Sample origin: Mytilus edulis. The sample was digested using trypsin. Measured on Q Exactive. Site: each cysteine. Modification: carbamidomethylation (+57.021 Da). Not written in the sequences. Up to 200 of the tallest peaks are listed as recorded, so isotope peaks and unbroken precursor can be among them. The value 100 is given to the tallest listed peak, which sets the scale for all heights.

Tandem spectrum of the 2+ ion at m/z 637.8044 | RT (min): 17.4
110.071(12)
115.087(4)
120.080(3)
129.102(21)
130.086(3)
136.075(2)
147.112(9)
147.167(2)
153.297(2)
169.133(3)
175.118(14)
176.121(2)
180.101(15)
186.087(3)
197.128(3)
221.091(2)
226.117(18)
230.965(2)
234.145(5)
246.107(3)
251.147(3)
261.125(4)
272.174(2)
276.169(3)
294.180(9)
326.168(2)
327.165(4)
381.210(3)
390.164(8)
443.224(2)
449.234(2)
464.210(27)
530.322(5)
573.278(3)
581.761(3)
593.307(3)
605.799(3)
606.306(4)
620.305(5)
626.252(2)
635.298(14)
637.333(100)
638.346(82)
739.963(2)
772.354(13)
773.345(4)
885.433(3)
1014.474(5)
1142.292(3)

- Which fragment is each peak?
  110.07 = imm(H), 129.10 = y1-H2O, 130.09 = y1-NH3, 147.11 = y1, 197.13 = b2-CH4SO, 234.15 = y2, 246.11 = SAS internal, 261.13 = b2, 326.17 = b3-CH4SO, 390.16 = b3, 443.22 = y9++, 449.23 = y5, 605.80 = precursor-CH4SO++, 606.31 = precursor-CH4SO++ isotope, 635.30 = y7, 772.35 = y8, 885.43 = y9, 1014.47 = y10

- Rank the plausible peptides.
  LM[Oxidation]ELHGEGSASK
Match confidence: almost certain, 99%

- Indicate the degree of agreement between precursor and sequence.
  The computed m/z is 637.8059; the error is therefore -2.4 ppm.

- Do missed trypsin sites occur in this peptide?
  No, none.

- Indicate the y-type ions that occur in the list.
  y1, y2, y5, y7, y8, y9 and y10.

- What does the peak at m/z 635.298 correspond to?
  m/z 635.298 is labelled y7, which refers to the last 7 residues (GEGSASK), charge 1+.